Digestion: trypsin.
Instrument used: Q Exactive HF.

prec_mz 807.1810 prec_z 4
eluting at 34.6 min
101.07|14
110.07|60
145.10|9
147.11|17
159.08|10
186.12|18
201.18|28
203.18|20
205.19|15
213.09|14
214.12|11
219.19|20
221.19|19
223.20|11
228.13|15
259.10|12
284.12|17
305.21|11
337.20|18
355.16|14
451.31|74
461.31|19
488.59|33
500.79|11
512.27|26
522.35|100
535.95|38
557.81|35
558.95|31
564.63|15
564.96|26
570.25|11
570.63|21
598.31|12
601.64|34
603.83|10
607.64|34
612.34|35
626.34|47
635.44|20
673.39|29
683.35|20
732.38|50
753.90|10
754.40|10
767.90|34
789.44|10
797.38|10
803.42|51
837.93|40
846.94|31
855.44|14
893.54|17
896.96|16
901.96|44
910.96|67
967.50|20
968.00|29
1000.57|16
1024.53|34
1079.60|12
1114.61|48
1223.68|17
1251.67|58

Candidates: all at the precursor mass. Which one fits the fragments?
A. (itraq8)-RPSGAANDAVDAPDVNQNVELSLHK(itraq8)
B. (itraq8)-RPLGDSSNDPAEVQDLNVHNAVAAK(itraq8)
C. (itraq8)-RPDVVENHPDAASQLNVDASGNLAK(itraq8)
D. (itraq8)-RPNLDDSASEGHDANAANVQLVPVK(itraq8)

It's C: (itraq8)-RPDVVENHPDAASQLNVDASGNLAK(itraq8).

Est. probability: 99%
Identified fragments:
451.31: y1
522.35: y2
635.44: y3
1079.60: y8
461.31: b1
673.39: b3
337.20: b3^2+
1000.57: b6
500.79: b6^2+
1114.61: b7
557.81: b7^2+
1251.67: b8
626.34: b8^2+
732.38: b10^2+
488.59: b10^3+
767.90: b11^2+
512.27: b11^3+
803.42: b12^2+
535.95: b12^3+
846.94: b13^2+
564.96: b13^3+
910.96: b14^2+
607.64: b14^3+
967.50: b15^2+
1024.53: b16^2+
683.35: b16^3+
837.93: b13-H2O^2+
901.96: b14-H2O^2+
1223.68: a8
159.08: internal AS
186.12: internal NV-CO
213.09: internal PD
214.12: internal NV
228.13: internal LN
259.10: internal SGN
284.12: internal PDA
355.16: internal PDAA
570.25: internal PDAASQ
101.07: immonium Q
110.07: immonium H
968.00: b15^2+ iso1